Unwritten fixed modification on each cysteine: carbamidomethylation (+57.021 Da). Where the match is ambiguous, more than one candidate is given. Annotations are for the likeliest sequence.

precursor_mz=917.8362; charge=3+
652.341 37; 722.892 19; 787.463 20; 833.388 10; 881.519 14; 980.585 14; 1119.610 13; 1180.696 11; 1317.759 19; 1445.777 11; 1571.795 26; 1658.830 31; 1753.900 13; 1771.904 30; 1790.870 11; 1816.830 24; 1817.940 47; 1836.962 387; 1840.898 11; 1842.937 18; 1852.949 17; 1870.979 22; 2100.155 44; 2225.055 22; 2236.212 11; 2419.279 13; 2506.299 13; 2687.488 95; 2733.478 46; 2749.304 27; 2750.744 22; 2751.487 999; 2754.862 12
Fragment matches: 881.52 is y8; 980.59 is y9 +V; 1180.70 is y11 +SL; 1317.76 is y12 +H; 2100.16 is y19; 652.34 is b7; 1571.80 is b15; 1658.83 is b16 +S; 1771.90 is b17 +L; 1870.98 is b18 +V; 2419.28 is b23; 2506.30 is b24 +S; 1753.90 is b17-H2O; 1852.95 is b18-H2O; 2751.49 is precursor
Interpretation: GSSGLLHPQM(+15.99)SPLLHSLVGQHILSVK
ID confidence: good
Share of listed intensity explained: 62%; Cleavages seen: 8 of 25; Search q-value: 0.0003; Protein match: Multifunctional protein CAD (Cad, B2RQC6); Position in protein: 1905-1930; Measured neutral mass: 2750.487 Da; Order not fixed by the main ion series: G1-H7, P8-L14, G19-L23, V25-K26

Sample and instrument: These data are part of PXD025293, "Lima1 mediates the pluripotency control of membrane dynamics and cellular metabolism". Derived from Mus musculus. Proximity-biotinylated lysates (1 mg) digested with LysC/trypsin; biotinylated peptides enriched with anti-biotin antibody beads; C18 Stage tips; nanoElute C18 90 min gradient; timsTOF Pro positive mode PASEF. Conditions of this sample: treatment: proximity-dependent biotinylation of Lima1 interactors; extract: anti-biotin antibody enrichment of biotinylated peptides. Peptides were generated by digestion with trypsin. Measured on timsTOF Pro. Charge deconvolution was applied to those fragments whose charge was readable.